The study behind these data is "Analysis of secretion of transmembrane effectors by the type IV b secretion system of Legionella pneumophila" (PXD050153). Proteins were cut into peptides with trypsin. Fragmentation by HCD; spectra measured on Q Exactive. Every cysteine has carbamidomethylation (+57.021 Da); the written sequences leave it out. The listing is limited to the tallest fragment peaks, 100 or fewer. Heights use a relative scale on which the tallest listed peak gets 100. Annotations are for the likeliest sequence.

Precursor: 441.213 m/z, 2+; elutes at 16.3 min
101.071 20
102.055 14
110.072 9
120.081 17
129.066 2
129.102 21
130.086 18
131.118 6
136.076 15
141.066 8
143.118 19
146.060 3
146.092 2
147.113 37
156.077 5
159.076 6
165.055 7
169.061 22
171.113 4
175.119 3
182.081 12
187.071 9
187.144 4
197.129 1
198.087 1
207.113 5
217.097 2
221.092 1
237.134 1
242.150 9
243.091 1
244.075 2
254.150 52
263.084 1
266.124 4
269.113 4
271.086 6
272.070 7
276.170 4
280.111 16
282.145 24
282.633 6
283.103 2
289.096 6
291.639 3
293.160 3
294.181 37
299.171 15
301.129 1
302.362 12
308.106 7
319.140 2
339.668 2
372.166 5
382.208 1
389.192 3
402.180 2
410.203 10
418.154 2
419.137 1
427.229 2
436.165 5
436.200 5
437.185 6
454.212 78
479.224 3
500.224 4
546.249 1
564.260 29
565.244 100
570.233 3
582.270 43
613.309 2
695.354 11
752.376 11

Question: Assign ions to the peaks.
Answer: 101.071 Imm-Q, 102.055 a1, 120.081 Imm-F, 129.102 y1-H2O, 130.086 y1-NH3, 143.118 internal GI-CO, 147.113 y1, 159.076 a2, 169.061 b2-H2O, 171.113 internal GI, 187.071 b2, 242.150 internal IQ, 276.170 y2-H2O, 280.111 internal CF-CO, 282.145 b3-H2O, 289.096 internal QC, 291.639 y4^2, 294.181 y2, 299.171 internal GIQ, 308.106 internal CF, 339.668 y5-NH3^2, 402.180 internal IQC, 410.203 b4-H2O, 436.165 internal QCF, 436.200 y3-H2O, 437.185 y3-NH3, 454.212 y3, 564.260 y4-H2O, 565.244 y4-NH3, 570.233 b5-H2O, 582.270 y4, 695.354 y5, 752.376 y6

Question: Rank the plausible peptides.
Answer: EGIQCFK
Chance of being right: 99%
Runners-up: none

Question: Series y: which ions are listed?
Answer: y1, y2, y3, y4, y5 and y6.

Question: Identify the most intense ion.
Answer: The peak at m/z 565.244 is the ion y4-NH3, which here means the last 4 residues (QCFK), charge 1+ after loss of ammonia.